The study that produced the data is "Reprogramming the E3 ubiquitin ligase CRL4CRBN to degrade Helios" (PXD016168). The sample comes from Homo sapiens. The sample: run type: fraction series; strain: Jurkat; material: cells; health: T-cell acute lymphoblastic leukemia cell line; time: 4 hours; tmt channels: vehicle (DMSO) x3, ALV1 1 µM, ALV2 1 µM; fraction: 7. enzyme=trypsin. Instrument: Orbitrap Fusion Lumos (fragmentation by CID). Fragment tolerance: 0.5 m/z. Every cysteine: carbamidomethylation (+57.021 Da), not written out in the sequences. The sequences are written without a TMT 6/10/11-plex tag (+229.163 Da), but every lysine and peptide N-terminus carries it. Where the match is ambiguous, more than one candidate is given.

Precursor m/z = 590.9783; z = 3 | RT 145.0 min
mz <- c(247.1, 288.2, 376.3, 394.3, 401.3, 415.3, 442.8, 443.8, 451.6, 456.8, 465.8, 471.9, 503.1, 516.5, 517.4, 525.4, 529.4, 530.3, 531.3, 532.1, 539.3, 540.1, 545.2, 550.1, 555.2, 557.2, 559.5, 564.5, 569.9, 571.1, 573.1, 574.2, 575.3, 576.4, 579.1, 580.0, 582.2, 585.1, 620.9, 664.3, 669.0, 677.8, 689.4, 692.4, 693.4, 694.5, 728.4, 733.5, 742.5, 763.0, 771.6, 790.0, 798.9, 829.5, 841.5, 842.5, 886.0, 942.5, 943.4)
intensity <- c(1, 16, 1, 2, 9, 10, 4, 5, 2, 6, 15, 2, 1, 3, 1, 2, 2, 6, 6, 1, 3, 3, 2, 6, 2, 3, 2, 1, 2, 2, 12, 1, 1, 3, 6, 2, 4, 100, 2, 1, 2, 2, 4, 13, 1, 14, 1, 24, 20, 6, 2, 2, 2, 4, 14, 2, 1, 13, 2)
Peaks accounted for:
288.2  y(2)
694.5  y(5)
841.5  y(6)
942.5  y(7)
529.4  b(2)
692.4  b(3)
829.5  b(4)
465.8  b(5)^2+
539.3  b(6)^2+
620.9  b(7)^2+
742.5  b(9)^2+
798.9  b(10)^2+
456.8  b(5)-H2O^2+
530.3  b(6)-H2O^2+
733.5  b(9)-H2O^2+
415.3  b(4)^2+ or y(9)^3+
585.1  parent-H2O^3+
693.4  b(3) isotope
842.5  y(6) isotope
943.4  y(7) isotope
Leading candidate: IWYHTFYNELR, 99%
Calculated mass: 1769.9092 Da
Error: +2.2 ppm
Share of listed intensity explained: 70%
Protein match: Beta-actin-like protein 2 (ACTBL2, Q562R1)
Organism: Homo sapiens
Observed mass: 1769.913 Da
Residues whose order the peaks leave open: I1-W2, N8-E9